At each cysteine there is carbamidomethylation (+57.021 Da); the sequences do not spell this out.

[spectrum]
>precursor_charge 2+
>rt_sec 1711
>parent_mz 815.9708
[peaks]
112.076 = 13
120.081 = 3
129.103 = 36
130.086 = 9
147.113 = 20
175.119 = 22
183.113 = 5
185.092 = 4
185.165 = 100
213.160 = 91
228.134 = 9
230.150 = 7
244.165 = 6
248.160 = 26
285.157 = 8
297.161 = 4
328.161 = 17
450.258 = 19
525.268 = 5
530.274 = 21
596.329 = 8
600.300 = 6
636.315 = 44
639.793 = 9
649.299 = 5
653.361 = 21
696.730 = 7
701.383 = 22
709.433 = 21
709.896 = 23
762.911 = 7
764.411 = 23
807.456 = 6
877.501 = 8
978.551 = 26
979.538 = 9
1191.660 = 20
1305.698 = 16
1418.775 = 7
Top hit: LVINGK[Formyl]TLKGETTTK
ID confidence: 90%
Theoretical neutral mass: 1629.9301 Da; Explained intensity: 79%; Species: Streptococcus sp.; Measured neutral mass: 1629.927 Da
Marked peaks: 185.17 is a2 | 213.16 is b2 | 636.32 is y6 | 129.10 is y1-H2O | 248.16 is y2 | 978.55 is y9 | 764.41 is y7 | 709.90 is y13++ | 701.38 is y13-NH3++ | 653.36 is y12++ | 1191.66 is y11 | 147.11 is y1 | 450.26 is y4 | 328.16 is internal NGK[Formyl] | 1305.70 is y12 | 228.13 is internal IN | 130.09 is y1-NH3 | 877.50 is y8 | 285.16 is internal ING | 596.33 is y11++ | 1418.78 is y13 | 230.15 is y2-H2O | 807.46 is p-NH3++

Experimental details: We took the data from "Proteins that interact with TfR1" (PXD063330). Material from Homo sapiens was analysed. Protease used: trypsin. Instrument and fragmentation method: Q Exactive, HCD.